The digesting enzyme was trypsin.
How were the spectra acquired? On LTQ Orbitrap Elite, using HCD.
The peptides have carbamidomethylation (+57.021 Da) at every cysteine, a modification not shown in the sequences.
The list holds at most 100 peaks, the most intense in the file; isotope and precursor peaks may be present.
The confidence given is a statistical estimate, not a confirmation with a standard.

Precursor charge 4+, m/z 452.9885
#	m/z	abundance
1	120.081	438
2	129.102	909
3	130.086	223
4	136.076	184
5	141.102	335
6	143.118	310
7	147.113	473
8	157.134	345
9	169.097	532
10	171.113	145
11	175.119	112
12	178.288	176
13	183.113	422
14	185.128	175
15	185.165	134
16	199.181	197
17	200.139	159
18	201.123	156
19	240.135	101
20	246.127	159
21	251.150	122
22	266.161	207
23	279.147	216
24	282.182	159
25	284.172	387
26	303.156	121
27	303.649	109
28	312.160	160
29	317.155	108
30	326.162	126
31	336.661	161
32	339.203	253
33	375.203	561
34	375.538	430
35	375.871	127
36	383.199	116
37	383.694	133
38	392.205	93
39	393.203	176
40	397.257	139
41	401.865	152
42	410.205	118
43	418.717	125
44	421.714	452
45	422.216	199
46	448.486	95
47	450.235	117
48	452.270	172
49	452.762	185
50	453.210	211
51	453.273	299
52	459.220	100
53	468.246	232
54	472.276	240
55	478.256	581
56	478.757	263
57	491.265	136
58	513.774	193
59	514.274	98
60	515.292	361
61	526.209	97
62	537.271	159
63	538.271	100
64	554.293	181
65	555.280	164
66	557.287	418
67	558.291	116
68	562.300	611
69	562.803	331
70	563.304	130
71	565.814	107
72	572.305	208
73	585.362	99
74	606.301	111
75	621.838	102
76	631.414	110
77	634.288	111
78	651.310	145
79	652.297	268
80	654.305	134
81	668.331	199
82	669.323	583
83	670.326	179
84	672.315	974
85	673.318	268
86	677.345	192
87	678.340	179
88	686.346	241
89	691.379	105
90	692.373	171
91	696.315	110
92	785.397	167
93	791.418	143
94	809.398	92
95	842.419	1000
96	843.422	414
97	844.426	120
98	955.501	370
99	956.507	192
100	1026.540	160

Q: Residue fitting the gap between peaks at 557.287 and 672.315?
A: For a gap of 115.028, the match is aspartate (D), with residue mass 115.027.

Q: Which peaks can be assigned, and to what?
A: {"147.113": "y1", "284.172": "y2", "397.257": "y3", "557.287": "y4", "279.147": "y4++", "672.315": "y5", "336.661": "y5++", "785.397": "y6", "393.203": "y6++", "842.419": "y7", "421.714": "y7++", "955.501": "y8", "478.256": "y8++", "1026.540": "y9", "513.774": "y9++", "562.300": "y10++", "375.203": "y10+++", "572.305": "b5", "686.346": "b6", "392.205": "b7++", "129.102": "y1-H2O", "130.086": "y1-NH3", "266.161": "y2-H2O", "654.305": "y5-H2O", "339.203": "b3-NH3", "468.246": "b4-NH3", "554.293": "b5-H2O", "555.280": "b5-NH3", "668.331": "b6-H2O", "669.323": "b6-NH3", "383.199": "b7-H2O++", "383.694": "b7-NH3++", "418.717": "b8-H2O++", "200.139": "a2", "448.486": "precursor-H2O++++", "141.102": "internal-PA-CO", "143.118": "internal-LG-CO", "157.134": "internal-AL-CO", "169.097": "internal-PA", "171.113": "internal-LG", "185.128": "internal-AL", "251.150": "internal-LH", "282.182": "internal-PAL", "459.220": "internal-KESN", "526.209": "internal-DCLH", "375.538": "y10+++ M+1", "375.871": "y10+++ M+2", "422.216": "y7++ M+1", "478.757": "y8++ M+1", "514.274": "y9++ M+1", "558.291": "y4 M+1", "562.803": "y10++ M+1", "563.304": "y10++ M+2", "670.326": "b6-NH3 M+1", "673.318": "y5 M+1", "843.422": "y7 M+1", "844.426": "y7 M+2", "956.507": "y8 M+1"}

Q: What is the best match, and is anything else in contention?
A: QVKESNPALGIDCLHK
ID confidence: 0.99

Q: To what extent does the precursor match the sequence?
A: Taking 452.9885 as the calculated m/z, the error equals -0.1 ppm.